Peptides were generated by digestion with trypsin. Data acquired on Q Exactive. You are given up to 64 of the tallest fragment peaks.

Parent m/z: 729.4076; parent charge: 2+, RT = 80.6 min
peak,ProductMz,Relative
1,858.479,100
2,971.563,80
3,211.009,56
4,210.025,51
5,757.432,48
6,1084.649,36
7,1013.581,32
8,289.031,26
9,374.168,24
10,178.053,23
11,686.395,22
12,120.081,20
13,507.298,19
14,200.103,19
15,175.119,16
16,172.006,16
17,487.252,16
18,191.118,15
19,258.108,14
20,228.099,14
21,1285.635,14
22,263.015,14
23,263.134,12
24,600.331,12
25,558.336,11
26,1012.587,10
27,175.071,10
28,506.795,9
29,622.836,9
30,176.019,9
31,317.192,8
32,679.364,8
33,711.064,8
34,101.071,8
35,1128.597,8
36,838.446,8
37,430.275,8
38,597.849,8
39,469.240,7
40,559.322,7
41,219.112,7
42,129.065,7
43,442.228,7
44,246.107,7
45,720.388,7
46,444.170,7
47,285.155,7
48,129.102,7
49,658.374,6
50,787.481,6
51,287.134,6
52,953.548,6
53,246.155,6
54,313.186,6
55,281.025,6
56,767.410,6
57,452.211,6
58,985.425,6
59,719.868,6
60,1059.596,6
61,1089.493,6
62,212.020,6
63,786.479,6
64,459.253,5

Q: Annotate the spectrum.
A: 175.12 -> y1, 246.16 -> y2, 317.19 -> y3, 430.28 -> y4, 558.34 -> y5, 686.40 -> y6, 757.43 -> y7, 858.48 -> y8, 971.56 -> y9, 1084.65 -> y10, 175.07 -> b2, 246.11 -> b3, 374.17 -> b4, 487.25 -> b5, 600.33 -> b6, 953.55 -> y9-H2O, 597.85 -> y11-H2O++, 228.10 -> b3-H2O, 469.24 -> b5-H2O, 459.25 -> a5, 200.10 -> internal-AQ, 287.13 -> internal-SAQ, 313.19 -> internal-AQL, 101.07 -> Imm-Q

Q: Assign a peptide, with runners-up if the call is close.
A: SSAQLLTAQQLAAR [0.99]
Likely also present: AGEADPEKVAEALR/2 at m/z 728.37, with 129.07 -> b2, 258.11 -> b3, 444.17 -> b5, 559.32 -> y5, 786.48 -> y7